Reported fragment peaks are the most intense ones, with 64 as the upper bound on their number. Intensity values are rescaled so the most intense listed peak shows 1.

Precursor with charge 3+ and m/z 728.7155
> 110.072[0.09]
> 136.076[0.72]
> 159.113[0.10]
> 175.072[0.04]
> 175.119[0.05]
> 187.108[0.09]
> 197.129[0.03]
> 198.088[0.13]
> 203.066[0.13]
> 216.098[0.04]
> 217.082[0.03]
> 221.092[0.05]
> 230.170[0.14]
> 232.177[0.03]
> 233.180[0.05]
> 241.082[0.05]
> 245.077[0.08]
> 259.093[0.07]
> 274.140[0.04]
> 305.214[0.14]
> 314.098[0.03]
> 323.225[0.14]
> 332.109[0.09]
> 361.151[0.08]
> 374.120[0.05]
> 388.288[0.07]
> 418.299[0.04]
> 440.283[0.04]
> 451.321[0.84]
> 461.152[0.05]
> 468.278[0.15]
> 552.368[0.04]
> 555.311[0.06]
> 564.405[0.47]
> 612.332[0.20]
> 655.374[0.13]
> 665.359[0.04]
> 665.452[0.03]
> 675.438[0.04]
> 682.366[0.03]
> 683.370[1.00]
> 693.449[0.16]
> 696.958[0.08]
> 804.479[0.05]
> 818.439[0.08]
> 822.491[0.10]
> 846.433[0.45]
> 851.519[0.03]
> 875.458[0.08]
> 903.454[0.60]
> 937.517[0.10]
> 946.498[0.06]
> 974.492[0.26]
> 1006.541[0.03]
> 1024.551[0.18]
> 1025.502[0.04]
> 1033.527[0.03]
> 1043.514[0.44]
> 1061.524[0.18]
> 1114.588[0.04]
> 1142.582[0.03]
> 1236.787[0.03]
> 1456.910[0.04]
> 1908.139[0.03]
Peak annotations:
451.321,y1 +K[+304.2071]
564.405,y2 +L
693.449,y3 +E
822.491,y4 +E
937.517,y5 +D
1024.551,y6 +S
468.278,b1 +[+304.2071]-Y
555.311,b2 +S
612.332,b3 +G
683.370,b4 +A
846.433,b5 +Y
903.454,b6 +G
974.492,b7 +A
1061.524,b8 +S
675.438,y3-H2O
804.479,y4-H2O
1006.541,y6-H2O
665.359,b4-H2O
1043.514,b8-H2O
1142.582,b9-H2O
440.283,a1
655.374,a4
818.439,a5
875.458,a6
946.498,a7
1033.527,a8
159.113,SV-CO internal
175.072,SD-CO internal
187.108,SV internal
198.088,SGA-H2O internal
203.066,SD internal
216.098,SGA internal
217.082,DE-CO internal
221.092,YG internal
241.082,EE-H2O internal
245.077,DE internal
259.093,EE internal
274.140,SVS internal
314.098,SDE-H2O internal
332.109,SDE internal
374.120,DEE internal
461.152,SDEE internal
136.076,Imm-Y
305.214,whole tag
Likeliest peptide: [+304.2071]-YSGAYGASVSDEELK[+304.2071]
Chance of being right: 0.99
Next best: none found
Molecular formula: C84[13C]14H152N18[15N]4O33 | Theoretical neutral mass: 2183.1243 Da | Precursor mass error: +0.2 ppm | Explained intensity: 87% | Source protein: MICOS complex subunit MIC19 (CHCHD3, Q9NX63) | Location: 49-63 | Protein's organism: Homo sapiens

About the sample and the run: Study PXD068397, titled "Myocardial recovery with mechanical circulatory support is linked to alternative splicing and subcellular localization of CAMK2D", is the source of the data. Species: Homo sapiens. The proteins underwent trypsin digestion. Measured on Q Exactive HF-X. Multiply charged fragments may be listed at their singly charged m/z, since the data were charge-deconvoluted.